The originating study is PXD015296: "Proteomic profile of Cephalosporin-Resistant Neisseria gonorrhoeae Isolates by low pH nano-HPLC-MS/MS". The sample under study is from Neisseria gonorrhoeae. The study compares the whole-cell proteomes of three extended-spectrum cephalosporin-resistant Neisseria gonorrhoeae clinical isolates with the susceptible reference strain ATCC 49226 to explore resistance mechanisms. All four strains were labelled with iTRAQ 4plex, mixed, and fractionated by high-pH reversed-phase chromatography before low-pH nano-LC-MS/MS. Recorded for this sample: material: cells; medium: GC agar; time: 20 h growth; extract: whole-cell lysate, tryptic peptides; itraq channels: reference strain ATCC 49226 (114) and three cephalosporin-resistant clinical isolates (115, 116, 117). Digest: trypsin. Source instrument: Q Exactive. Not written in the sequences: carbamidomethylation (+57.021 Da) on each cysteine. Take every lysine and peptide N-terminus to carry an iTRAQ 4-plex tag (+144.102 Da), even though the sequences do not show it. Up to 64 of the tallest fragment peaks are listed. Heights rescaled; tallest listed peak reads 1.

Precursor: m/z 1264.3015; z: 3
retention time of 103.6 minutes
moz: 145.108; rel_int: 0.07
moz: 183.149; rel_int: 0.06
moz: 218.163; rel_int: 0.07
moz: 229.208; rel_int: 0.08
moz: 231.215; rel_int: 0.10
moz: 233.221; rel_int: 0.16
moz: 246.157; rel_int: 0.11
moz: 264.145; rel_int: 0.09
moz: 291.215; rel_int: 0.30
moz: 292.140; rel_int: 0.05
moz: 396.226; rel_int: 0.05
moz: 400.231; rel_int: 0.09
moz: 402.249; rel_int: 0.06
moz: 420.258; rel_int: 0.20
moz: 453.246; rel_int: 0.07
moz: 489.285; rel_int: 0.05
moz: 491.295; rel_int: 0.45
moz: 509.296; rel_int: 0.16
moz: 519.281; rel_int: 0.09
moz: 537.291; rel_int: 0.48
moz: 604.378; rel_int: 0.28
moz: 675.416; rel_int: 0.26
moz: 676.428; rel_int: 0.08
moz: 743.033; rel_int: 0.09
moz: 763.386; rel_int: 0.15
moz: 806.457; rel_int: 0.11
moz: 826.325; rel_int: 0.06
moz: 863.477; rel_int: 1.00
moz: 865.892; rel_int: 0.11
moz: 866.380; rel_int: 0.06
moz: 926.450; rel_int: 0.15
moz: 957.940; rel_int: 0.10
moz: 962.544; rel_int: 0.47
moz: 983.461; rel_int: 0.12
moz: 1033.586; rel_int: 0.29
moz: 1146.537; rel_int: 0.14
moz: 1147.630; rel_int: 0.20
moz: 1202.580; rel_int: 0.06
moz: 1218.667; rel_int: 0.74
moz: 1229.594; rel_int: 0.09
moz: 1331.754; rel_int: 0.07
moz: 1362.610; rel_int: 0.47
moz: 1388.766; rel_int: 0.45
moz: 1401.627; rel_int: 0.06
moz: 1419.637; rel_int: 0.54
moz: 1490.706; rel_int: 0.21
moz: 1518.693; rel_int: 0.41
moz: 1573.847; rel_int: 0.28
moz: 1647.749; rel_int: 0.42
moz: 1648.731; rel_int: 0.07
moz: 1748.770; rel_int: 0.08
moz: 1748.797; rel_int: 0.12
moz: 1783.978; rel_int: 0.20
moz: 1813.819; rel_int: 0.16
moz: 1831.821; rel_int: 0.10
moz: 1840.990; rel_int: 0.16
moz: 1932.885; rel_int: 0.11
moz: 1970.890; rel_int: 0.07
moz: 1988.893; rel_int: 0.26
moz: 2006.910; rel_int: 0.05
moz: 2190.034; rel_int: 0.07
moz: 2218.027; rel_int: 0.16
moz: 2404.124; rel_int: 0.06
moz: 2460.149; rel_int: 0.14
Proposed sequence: TPGHPEYGYTDGVETTTGPLGQGIANAVGMALAEK
Probability correct: 99%
Modified residues: only the fixed ones
Calculated mass: 3789.8763 Da
Error: +1.7 ppm
Explained intensity: 84%
Bonds covered: 28 of 34
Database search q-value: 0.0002
Protein match: Transketolase (tkt, A0A1D3I9P0)
Position in protein: 94-128
Organism: Neisseria gonorrhoeae
Measured neutral mass: 3789.883 Da
Order not shown by the fragments: P2-G3, P5-E6, T10-D11, P19-L20, G21-Q22
Peaks accounted for:
cleaved tag 145.11
a1 218.16
b1 246.16
y1 291.22
int(PGH) 292.14
int(PLGQ) 396.23
b3 400.23
y2-H2O 402.25
y2 420.26
int(PLGQG) 453.25
y3 491.30
a4 509.30
b4-H2O 519.28
b4 537.29
y4 604.38
y5 675.42
b6 763.39
y6 806.46
y7 863.48
b15-H2O 2+ 865.89
b7 926.45
y8 962.54
b8 983.46
y9 1033.59
b9 1146.54
y10 1147.63
y11 1218.67
y12 1331.75
b11 1362.61
y13 1388.77
b12-H2O 1401.63
b12 1419.64
a13 1490.71
b13 1518.69
y15 1573.85
b14 1647.75
b15 1748.80
y17 1783.98
b16-H2O 1831.82
y18 1840.99
b17-H2O 1932.89
b20 2218.03
b23 2460.15